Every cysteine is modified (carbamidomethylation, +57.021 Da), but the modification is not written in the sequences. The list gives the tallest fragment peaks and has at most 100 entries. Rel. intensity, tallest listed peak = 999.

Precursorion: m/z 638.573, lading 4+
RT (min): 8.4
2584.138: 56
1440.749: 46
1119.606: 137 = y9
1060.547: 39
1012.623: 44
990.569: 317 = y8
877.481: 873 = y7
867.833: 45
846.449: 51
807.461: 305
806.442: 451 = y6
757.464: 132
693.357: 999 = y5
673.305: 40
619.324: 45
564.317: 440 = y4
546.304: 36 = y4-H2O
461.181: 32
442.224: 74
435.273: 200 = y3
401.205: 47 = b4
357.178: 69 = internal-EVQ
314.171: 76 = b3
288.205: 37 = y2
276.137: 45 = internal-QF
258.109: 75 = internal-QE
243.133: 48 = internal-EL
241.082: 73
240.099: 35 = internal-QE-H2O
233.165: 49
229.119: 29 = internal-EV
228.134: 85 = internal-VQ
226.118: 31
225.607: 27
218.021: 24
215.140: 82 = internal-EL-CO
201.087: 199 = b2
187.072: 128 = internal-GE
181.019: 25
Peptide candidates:
1) AELSSQQFQGEVQELAIEEFLR: confident
Modifications: none; Elemental formula: C112H175N29O39; Calculated monoisotopic mass: 2550.2602 Da; Share of listed intensity explained: 79%; Order not fixed by the main ion series: A1-E2, S5-Q13, L21-R22

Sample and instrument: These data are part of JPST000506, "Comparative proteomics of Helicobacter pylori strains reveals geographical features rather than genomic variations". Experimental condition: organism: Helicobacter pylori. Enzyme used for proteolysis: trypsin.